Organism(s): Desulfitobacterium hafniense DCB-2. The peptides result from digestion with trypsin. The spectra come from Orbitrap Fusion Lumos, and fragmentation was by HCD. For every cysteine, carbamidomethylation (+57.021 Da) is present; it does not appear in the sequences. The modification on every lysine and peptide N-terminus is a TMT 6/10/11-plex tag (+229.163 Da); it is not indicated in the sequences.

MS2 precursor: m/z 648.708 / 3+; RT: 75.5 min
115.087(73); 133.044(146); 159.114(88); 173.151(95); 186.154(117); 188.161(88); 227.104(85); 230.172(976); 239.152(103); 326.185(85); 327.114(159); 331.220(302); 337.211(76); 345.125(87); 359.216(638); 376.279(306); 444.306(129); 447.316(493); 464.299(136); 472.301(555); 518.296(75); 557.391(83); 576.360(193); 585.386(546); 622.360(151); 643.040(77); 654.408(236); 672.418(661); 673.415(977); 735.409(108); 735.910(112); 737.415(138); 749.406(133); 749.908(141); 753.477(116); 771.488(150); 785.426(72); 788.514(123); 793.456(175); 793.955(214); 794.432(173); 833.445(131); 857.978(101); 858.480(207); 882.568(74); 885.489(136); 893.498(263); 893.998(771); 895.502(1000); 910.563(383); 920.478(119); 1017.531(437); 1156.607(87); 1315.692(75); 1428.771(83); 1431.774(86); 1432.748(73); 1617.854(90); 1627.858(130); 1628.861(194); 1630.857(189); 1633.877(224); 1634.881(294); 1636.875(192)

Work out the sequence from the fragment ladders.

With m/z 648.708 and charge 3+, the precursor has a neutral mass of 1943.102 Da.

With water plus a proton (19.018) as the starting point, the y ladder from the C-terminus reads:
y1 376.279: +357.261 = K(+229.16)
y2 447.316: +71.037 = A
y3 576.360: +129.044 = E
y4 673.415: +97.055 = P
y5 833.445: +160.030 = C(+57.02)
y6 920.478: +87.033 = S
y7 1017.531: +97.053 = P
Subtracting the last y ion from MH+: 926.58 = a gap, left open

b ions, from the N-terminus, starting at a proton (1.007):
b1 359.216: +358.209 = E with the terminal +229.16
b2 472.301: +113.085 = L/I
b3 585.386: +113.085 = L/I
b4 672.418: +87.032 = S
b5 771.488: +99.070 = V

b 771.488 plus y 1017.531 differs from the neutral mass plus two protons by 156.10 = R

With a calculated mass of 1943.092 Da, ELLSVRPSCPEAK is the matched peptide. Caveat: nothing in these steps tells L from I.

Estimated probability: 0.99
Ion assignments: y(1) (376.28), y(2) (447.32), y(3) (576.36), y(4) (673.42), y(4)(2+) (337.21), y(5) (833.45), y(6) (920.48), y(7) (1017.53), y(12)(2+) (793.46), b(1) (359.22), b(2) (472.30), b(3) (585.39), b(4) (672.42), b(5) (771.49), b(6)(2+) (464.30), b(11)(2+) (749.41), y(8)-17 (1156.61), b(4)-18 (654.41), b(5)-18 (753.48), b(6)-17 (910.56), a(1) (331.22), a(2) (444.31), a(3) (557.39), precursor-17(3+) (643.04), int. PE (227.10), int. PSC-18 (327.11), int. PSC (345.13), imm C(cam) (133.04), intact tag (230.17), b(11)(2+) iso1 (749.91), y(12)(2+) iso1 (793.96)